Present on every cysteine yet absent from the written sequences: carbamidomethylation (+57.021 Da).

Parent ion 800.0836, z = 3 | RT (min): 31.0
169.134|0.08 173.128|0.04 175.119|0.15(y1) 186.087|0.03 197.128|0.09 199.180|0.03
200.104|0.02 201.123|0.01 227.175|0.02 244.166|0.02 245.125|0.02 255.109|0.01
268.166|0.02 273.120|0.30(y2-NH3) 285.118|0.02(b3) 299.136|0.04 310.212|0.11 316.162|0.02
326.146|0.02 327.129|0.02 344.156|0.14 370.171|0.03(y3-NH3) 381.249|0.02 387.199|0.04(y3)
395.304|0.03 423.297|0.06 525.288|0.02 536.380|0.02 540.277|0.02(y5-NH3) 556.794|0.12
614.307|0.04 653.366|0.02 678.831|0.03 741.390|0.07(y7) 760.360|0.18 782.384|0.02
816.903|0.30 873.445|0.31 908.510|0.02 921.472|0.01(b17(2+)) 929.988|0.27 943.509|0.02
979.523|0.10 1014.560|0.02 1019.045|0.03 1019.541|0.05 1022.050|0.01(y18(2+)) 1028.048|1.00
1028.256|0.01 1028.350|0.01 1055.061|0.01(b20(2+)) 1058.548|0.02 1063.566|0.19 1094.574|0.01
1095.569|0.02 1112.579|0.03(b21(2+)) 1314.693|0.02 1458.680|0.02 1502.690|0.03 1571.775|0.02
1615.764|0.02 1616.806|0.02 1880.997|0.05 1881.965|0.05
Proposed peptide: (fo)-AGQAPVTVIYKDTERPSGIPDR [0.30]
Precursor neutral mass: 2397.229 Da

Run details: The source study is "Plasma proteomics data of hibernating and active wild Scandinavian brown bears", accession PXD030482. Material from Ursus arctos arctos was analysed. Experimental condition: material: blood plasma (EDTA); extract: 50K MWCO filter permeate. Digested with trypsin. Run on Q Exactive HF, fragmented with HCD.